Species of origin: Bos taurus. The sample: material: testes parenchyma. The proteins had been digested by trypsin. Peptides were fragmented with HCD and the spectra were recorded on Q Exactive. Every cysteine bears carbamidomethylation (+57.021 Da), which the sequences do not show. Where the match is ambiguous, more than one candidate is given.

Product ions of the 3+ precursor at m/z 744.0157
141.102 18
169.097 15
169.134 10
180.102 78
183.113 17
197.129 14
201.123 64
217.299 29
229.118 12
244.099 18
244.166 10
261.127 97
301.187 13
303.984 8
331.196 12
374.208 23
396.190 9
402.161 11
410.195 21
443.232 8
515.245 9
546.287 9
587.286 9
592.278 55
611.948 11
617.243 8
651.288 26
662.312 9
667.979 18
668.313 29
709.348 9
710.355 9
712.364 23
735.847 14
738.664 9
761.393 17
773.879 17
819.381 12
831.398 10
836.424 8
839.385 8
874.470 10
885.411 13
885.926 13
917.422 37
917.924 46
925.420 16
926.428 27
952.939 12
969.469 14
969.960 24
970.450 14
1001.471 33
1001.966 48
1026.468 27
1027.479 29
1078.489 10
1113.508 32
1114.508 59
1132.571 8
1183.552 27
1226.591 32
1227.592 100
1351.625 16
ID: EVPAPM[Oxidation]THPAPGGPEEQWQR
Match confidence: fairly high
Explained intensity: 29%; Cleavages seen: 5 of 19; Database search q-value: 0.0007; Taxon: Bos taurus; Precursor neutral mass: 2229.025 Da; Residues whose order the peaks leave open: E1-V2, P5-A10, P11-G12, G13-R20
Annotation: a_2 at 201.123; b_2 at 229.118; y_8(2+) at 515.245; y_10(2+) at 592.278; y_18(3+) at 667.979; y_18(3+) iso1 at 668.313; y_13-18(2+) at 735.847; y_16(2+) at 917.422; y_16(2+) iso1 at 917.924; y_17(2+) at 952.939; y_18-64(2+) at 969.469; y_18(2+) at 1001.471; y_18(2+) iso1 at 1001.966; y_10 at 1183.552
Likely also present: LM[Oxidation]LSTSEYSQSPK [z=2] - y_2 at 244.166; b_2 at 261.127; y_3 at 331.196; y_5 at 546.287; y_6 at 709.348; y_9 at 1026.468; y_10 at 1113.508; y_11 at 1226.591